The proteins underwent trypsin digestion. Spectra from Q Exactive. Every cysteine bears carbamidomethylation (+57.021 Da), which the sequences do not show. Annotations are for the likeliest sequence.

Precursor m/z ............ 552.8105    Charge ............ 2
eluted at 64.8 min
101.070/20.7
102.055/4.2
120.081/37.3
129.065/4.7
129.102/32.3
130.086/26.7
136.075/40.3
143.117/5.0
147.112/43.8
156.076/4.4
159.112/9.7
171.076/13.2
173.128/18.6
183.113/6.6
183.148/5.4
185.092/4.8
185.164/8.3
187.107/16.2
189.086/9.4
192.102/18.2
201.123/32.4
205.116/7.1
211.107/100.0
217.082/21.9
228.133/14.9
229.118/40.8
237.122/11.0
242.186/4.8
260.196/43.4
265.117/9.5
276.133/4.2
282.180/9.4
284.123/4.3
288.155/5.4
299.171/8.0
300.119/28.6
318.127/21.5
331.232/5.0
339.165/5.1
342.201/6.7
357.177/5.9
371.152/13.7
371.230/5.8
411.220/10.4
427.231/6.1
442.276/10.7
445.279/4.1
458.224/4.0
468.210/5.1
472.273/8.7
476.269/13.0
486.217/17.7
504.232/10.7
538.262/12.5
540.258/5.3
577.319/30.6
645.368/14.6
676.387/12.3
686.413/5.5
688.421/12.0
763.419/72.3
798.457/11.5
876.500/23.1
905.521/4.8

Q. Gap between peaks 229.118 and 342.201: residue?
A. A residue mass of 113.084, that of leucine or isoleucine (L/I), matches the observed gap of 113.083.

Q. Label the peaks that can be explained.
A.
102.055 → a1
129.102 → y1-H2O
130.086 → y1-NH3
147.112 → y1
159.112 → internal-SV-CO
171.076 → internal-TS-H2O
187.107 → internal-SV
189.086 → internal-TS
201.123 → a2
211.107 → b2-H2O
217.082 → internal-SE
229.118 → b2
242.186 → y2-H2O
260.196 → y2
288.155 → internal-SVT
300.119 → internal-TSE-H2O
318.127 → internal-TSE
342.201 → b3
371.230 → y3-H2O
411.220 → b4-H2O
476.269 → y4
577.319 → y5
676.387 → y6
763.419 → y7
876.500 → y8

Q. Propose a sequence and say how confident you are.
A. [Acetyl]-SVLSVTSEIK
ID confidence: secure

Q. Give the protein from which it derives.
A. Arginine deiminase (arcA, A0AA87TEY8, Treponema medium), residues 2 to 11.